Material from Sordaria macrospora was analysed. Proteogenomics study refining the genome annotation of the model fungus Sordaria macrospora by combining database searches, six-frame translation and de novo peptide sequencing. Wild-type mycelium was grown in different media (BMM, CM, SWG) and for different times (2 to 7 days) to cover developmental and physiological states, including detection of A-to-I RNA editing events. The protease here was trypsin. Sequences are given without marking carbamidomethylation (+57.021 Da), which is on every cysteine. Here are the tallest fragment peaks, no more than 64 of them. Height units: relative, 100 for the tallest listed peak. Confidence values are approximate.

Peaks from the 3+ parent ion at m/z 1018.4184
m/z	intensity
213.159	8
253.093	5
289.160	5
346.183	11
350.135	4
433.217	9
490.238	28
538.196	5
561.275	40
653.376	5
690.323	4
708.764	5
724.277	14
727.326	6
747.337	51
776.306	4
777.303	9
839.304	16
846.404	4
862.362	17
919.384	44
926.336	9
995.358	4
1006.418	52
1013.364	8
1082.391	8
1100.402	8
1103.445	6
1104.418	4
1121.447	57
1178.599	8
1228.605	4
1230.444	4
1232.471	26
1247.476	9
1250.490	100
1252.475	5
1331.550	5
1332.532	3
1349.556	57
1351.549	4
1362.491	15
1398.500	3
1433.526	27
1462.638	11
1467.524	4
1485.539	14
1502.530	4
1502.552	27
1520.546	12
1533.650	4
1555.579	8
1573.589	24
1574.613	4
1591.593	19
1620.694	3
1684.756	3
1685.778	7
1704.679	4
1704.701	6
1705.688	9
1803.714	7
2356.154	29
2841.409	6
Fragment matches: 289.160 is y3 +GGR, 346.183 is y4 +G, 433.217 is y5 +S, 490.238 is y6 +G, 561.275 is y7 +A, 690.323 is y8 +E, 747.337 is y9 +G, 862.362 is y10 +D, 919.384 is y11 +G, 1006.418 is y12 +S, 1121.447 is y13 +D, 1250.490 is y14 +E, 1349.556 is y15 +V, 1462.638 is y16 +L, 1533.650 is y17 +A, 1620.694 is y18 +S, 253.093 is b2 +DH, 538.196 is b5 +NGN, 724.277 is b6 +W, 839.304 is b7 +D, 926.336 is b8 +S, 1013.364 is b9 +S, 1100.402 is b10 +S, 1247.476 is b11 +F, 1362.491 is b12 +D, 1433.526 is b13 +A, 1520.546 is b14 +S, 1591.593 is b15 +A, 1704.679 is b16 +L, 1103.445 is y13-H2O, 1104.418 is y13-NH3, 1232.471 is y14-H2O, 1331.550 is y15-H2O, 1332.532 is y15-NH3, 995.358 is b9-H2O, 1082.391 is b10-H2O, 1230.444 is b11-NH3, 708.764 is b13-NH3²⁺, 1502.552 is b14-H2O, 1573.589 is b15-H2O, 213.159 is internal LV, 350.135 is internal SFD
Best hit: DHNGNWDSSSFDASALVEDSGDGEAGSGGGR (confidence 99%)
Monoisotopic mass: 3052.2303 Da | Protein match: RanBD1 domain-containing protein (SMACR_01674, A0A8S9A463) | Protein's organism: Sordaria macrospora | Neutral mass: 3052.233 Da